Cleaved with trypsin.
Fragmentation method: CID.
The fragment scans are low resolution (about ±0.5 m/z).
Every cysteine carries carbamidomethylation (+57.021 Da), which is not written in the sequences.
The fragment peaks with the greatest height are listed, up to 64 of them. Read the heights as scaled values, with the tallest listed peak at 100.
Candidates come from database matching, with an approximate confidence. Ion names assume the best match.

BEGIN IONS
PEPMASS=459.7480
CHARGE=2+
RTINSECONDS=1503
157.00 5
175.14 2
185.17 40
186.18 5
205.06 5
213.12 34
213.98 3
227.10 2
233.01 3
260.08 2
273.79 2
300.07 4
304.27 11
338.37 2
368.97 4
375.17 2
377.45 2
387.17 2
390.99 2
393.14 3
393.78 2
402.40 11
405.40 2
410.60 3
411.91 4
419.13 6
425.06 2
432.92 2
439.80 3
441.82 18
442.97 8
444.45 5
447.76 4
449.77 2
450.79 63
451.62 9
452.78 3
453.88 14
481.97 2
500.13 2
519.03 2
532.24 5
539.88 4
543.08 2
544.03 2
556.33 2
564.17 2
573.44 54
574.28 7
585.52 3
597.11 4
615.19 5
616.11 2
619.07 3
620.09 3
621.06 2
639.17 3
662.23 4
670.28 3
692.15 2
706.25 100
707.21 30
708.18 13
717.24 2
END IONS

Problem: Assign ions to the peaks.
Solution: y6 = 706.25, prec-H2O^2 = 450.79, a2 = 185.17, b2 = 213.12, y6 13C = 707.21, y2 = 304.27, y3 = 419.13, y4 = 532.24, b6 = 615.19, b3 = 300.07, b4 = 387.17, b6 13C = 616.11

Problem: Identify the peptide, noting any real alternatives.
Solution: VISSLDER
Conf.: very high, 99%

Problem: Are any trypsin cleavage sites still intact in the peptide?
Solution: Missed sites: 0.

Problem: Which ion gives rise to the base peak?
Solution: m/z 706.25 is due to y6, that is, the last 6 residues (SSLDER), charge 1+.

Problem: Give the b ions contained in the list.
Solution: b2, b3, b4 and b6.